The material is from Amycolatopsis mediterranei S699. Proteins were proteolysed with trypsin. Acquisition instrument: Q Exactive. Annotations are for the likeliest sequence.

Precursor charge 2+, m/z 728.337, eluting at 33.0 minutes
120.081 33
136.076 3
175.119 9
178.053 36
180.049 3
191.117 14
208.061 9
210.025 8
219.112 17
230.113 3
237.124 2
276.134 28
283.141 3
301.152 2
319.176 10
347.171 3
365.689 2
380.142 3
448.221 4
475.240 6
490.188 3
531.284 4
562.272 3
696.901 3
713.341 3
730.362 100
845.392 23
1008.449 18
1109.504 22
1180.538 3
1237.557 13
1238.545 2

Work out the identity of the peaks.
ion	m/z
F immonium	120.08
Y immonium	136.08
y1	175.12
a2	191.12
b2	219.11
internal GAT	230.11
b3	276.13
internal AGAT	301.15
a4	319.18
b4	347.17
y6^2	365.69
internal TYD	380.14
b5	448.22
y3	475.24
y4	562.27
y6-NH3	713.34
y6	730.36
y7	845.39
y8	1008.45
y9	1109.50
y10	1180.54
y11	1237.56

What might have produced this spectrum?
FAGATYDPASHYR, very high, 99%

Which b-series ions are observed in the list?
b2, b3, b4 and b5.

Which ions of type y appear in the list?
y1, y3, y4, y6, y7, y8, y9, y10 and y11.

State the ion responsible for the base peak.
Peak m/z 730.362 -> y6: the last 6 residues (PASHYR), charge 1+.

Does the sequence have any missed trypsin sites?
No site was missed.